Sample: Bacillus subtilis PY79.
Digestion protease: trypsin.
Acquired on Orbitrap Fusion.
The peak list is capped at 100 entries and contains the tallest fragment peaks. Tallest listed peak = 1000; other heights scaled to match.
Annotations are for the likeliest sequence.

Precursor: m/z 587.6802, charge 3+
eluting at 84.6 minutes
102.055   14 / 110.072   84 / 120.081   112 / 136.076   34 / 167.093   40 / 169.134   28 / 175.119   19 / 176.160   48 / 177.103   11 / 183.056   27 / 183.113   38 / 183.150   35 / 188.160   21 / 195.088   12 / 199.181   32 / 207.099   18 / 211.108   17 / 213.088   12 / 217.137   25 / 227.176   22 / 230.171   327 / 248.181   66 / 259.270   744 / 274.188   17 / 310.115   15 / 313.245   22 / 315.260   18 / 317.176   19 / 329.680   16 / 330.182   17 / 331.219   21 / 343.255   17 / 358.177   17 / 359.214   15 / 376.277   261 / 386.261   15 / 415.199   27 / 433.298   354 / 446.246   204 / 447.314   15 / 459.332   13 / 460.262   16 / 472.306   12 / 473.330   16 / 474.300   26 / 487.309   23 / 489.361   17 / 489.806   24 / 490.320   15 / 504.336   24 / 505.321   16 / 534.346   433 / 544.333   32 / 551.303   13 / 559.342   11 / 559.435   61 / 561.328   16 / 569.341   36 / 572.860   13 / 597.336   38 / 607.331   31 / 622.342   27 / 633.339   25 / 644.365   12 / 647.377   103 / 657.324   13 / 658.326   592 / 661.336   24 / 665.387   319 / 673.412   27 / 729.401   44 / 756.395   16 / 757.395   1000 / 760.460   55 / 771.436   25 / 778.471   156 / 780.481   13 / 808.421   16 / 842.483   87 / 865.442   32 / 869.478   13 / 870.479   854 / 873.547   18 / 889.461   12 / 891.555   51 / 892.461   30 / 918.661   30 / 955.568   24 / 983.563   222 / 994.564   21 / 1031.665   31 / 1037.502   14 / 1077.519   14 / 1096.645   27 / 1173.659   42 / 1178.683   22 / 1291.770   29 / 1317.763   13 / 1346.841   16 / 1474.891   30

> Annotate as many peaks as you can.
376.277 y1+; 433.298 y2+; 534.346 y3+; 665.387 y4+; 778.471 y5+; 891.555 y6+; 331.219 b1+; 446.246 b2+; 658.326 b4+; 757.395 b5+; 870.479 b6+; 983.563 b7+; 1096.645 b8+; 647.377 y4-H2O+; 760.460 y5-H2O+; 873.547 y6-H2O+; 729.401 a5+; 842.483 a6+; 955.568 a7+; 199.181 int. II-CO; 213.088 int. DP; 227.176 int. II; 230.171 tag ion

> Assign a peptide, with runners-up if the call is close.
[TMT6plex]-TDPDVIILMTGK[TMT6plex]
Estimated probability: 0.99
Other possibilities: none close

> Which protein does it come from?
Putative ABC transporter substrate-binding lipoprotein YhfQ (yhfQ, C0SP94), residues 250 to 261.